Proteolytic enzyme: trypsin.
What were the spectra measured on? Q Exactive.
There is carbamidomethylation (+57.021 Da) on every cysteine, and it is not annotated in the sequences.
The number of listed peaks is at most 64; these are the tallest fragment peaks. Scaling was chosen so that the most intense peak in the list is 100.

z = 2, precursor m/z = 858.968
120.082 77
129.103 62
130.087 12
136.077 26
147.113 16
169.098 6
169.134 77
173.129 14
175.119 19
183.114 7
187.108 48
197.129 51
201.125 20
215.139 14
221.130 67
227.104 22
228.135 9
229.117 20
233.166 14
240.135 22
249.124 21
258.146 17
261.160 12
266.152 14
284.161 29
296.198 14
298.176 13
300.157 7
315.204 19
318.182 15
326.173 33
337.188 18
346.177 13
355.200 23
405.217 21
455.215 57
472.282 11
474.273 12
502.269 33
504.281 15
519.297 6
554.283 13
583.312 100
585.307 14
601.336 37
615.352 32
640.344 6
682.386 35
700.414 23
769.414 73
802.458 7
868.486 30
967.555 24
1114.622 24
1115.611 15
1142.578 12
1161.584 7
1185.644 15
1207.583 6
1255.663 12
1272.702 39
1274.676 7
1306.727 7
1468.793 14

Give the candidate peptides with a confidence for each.
TFPVSAFVVPEVEKPA [confident]

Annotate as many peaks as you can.
y2 187.108, y3 315.204, y7 769.414, y8 868.486, y9 967.555, y10 1114.622, y11 1185.644, y12 1272.702, y14 1468.793, b2 249.124, b3 346.177, y2-H2O 169.098, y3-NH3 298.176, b6-H2O 585.307, b12-H2O 1255.663, a2 221.130, a3 318.182, VSA-H2O internal 240.135, VSA internal 258.146, PVS-H2O internal 266.152, PVS internal 284.161, VVP internal 296.198, VPE internal 326.173, EKP-H2O internal 337.188, EKP internal 355.200, VSAF internal 405.217, PEVE internal 455.215, PVSAF internal 502.269, PEVEK internal 583.312, PVSAFV internal 601.336, F immonium 120.082

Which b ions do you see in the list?
b2 and b3.